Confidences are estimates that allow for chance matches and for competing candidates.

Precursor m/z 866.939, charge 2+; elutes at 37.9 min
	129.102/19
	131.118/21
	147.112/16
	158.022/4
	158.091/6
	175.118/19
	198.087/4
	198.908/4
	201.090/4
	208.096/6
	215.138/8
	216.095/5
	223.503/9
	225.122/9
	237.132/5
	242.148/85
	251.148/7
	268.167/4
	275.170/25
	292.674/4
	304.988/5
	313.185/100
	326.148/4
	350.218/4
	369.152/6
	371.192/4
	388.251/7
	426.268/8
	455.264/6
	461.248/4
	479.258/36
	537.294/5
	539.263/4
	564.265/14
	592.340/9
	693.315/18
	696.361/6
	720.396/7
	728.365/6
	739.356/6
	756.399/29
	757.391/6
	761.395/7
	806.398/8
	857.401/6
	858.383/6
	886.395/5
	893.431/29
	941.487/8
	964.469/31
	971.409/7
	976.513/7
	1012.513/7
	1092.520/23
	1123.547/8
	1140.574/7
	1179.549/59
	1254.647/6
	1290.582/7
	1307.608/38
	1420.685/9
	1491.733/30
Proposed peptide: LQALQSQASLESSSQR
Estimated confidence: firm, 99%
Formula: C70H121N23O28
Theoretical neutral mass: 1731.8751 Da
Bonds covered: 11 of 15
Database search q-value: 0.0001
From protein: Glutamine and serine-rich protein 1 (Qser1, A0A338P6K9)
Protein's organism: Mus musculus
Order not fixed by the main ion series: L1-Q2, S12-Q15
What each peak is: 158.091 -> y1-NH3; 175.118 -> y1; 198.087 -> internal QS-H2O; 216.095 -> internal QS; 225.122 -> b2-NH3; 242.148 -> b2; 313.185 -> b3; 426.268 -> b4; 537.294 -> b5-NH3; 564.265 -> y5; 693.315 -> y6; 806.398 -> y7; 893.431 -> y8; 964.469 -> y9; 1092.520 -> y10; 1179.549 -> y11; 1290.582 -> y12-NH3; 1307.608 -> y12; 1420.685 -> y13; 1491.733 -> y14

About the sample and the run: Taxonomy: Mus musculus. The enzyme used for digestion was trypsin. These are HCD spectra acquired on Q Exactive HF.